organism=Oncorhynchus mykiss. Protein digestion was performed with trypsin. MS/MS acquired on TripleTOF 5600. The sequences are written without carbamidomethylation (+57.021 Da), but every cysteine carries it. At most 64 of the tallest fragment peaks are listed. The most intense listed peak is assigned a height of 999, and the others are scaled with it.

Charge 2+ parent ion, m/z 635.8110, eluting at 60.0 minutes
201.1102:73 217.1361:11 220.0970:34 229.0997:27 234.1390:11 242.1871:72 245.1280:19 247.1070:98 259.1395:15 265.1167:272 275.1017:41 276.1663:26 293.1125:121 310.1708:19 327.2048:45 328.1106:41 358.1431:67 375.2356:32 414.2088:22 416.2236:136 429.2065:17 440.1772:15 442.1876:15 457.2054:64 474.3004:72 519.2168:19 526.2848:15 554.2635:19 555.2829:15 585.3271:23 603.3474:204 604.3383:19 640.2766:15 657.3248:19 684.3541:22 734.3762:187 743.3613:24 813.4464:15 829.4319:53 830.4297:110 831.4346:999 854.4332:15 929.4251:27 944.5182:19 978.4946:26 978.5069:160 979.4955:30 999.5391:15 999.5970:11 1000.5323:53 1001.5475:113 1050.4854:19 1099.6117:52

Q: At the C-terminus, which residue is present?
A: Arginine (R).

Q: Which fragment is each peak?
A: 276.1663 y2+ | 375.2356 y3+ | 474.3004 y4+ | 603.3474 y5+ | 734.3762 y6+ | 831.4346 y7+ | 416.2236 y7++ | 978.5069 y8+ | 293.1125 b2+ | 440.1772 b3+ | 259.1395 y2-NH3+ | 585.3271 y5-H2O+ | 275.1017 b2-H2O+ | 519.2168 b4-H2O+ | 265.1167 a2+ | 229.0997 internal-PM | 245.1280 internal-FP | 358.1431 internal-PME | 657.3248 internal-PMEVVT

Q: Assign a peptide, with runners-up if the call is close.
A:
#1 EYFPMEVVTR, 99%

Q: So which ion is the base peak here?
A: m/z 831.4346 is identified as y7+, representing the last 7 residues (PMEVVTR), charge 1+.

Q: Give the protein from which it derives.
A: Thimet oligopeptidase (LOC110524109, A0A8C7SFJ0), residues 404 to 413; the same sequence is also encoded elsewhere (other genes: 11).